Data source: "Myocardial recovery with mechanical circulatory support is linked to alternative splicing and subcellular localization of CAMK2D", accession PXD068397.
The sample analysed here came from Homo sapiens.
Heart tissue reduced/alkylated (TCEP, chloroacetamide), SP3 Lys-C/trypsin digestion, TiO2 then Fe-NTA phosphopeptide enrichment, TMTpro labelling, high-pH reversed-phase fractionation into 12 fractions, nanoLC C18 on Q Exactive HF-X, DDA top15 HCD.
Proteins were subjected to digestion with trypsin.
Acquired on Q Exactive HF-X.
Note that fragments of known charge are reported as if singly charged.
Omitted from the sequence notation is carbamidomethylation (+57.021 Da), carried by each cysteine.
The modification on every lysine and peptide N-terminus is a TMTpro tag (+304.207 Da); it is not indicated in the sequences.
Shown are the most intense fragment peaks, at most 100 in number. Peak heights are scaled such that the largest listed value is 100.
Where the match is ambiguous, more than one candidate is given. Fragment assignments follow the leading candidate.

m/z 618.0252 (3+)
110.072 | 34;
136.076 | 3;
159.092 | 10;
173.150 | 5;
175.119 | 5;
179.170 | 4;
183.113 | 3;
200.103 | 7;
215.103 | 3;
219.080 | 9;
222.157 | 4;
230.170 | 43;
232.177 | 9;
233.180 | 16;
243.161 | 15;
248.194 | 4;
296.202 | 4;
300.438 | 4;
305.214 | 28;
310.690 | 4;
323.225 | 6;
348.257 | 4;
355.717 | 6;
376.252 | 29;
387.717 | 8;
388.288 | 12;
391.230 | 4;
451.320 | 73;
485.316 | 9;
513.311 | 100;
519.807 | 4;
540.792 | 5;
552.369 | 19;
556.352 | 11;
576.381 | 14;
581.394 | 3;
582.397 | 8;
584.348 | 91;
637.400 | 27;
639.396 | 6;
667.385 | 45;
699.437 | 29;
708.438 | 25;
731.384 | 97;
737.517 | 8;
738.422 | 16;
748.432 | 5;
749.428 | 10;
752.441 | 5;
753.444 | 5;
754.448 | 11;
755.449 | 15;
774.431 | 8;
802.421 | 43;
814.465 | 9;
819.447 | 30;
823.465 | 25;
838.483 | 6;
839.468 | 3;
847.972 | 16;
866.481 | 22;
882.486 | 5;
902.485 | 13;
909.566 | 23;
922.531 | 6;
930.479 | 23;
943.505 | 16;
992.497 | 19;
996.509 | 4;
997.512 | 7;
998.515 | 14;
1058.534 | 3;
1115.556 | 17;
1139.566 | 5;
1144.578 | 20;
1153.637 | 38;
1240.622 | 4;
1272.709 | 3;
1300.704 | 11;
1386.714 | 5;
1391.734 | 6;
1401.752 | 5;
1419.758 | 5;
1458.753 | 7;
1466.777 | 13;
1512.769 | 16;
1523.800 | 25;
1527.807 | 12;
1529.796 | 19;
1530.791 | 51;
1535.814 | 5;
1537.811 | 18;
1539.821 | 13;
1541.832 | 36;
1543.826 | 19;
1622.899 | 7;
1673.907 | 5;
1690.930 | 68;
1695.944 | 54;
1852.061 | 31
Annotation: y1 (451.32) | y2 (552.37) | y3 (699.44) | y4 (814.47) | y5 (943.51) | y6 (1058.53) | y7 (1115.56) | b1 (737.52) | b3 (909.57) | b4++ (519.81) | b5 (1153.64) | b6 (1300.70) | b7 (1401.75) | a6 (1272.71) | precursor (1852.06) | tag ion (305.21)
Ranked matches:
* KGDEDFTK - 90%
Chemical formula: C64[13C]21H137N13[15N]6O25 | Monoisotopic mass: 1851.0560 Da | Error: -1.2 ppm | Matched intensity: 18% | Backbone bonds with an ion: 7 of 7